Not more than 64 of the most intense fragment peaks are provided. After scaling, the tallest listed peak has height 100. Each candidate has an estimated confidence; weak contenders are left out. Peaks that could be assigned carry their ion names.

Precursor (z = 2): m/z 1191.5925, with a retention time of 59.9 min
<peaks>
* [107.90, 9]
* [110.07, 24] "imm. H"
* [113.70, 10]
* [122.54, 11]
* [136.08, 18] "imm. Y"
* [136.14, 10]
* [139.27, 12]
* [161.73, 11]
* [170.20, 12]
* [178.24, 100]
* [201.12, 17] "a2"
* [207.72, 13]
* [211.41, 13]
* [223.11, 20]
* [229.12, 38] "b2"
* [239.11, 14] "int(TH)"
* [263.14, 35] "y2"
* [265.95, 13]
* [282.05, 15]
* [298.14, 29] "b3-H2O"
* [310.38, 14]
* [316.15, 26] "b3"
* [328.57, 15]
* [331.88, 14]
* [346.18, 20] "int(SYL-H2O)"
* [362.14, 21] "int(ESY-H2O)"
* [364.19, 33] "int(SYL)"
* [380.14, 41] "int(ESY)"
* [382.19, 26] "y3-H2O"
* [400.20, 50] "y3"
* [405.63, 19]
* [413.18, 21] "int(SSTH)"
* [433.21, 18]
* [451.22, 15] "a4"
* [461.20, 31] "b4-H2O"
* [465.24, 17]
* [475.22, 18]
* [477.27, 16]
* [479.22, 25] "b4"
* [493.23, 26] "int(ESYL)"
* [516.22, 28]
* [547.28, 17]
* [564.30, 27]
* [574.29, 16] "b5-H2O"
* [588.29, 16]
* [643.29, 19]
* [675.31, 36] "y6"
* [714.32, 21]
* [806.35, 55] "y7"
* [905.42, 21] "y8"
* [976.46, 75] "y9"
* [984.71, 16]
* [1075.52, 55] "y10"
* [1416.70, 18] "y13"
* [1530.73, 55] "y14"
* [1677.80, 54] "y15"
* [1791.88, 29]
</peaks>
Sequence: VESYLLFNNNLVAVMSSTHPF 99%
Modified residues: none; Formula: C109H164N26O32S; Error: -0.9 ppm; Intensity explained: 62%; Cleavages seen: 13 of 20; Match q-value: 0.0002

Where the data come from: The sample was taken from Prevotella intermedia ATCC 25611 = DSM 20706. Experimental condition: strain: ATCC 25611. Proteins were cut into peptides with trypsin. How were the spectra acquired? On Orbitrap Fusion Lumos, using HCD.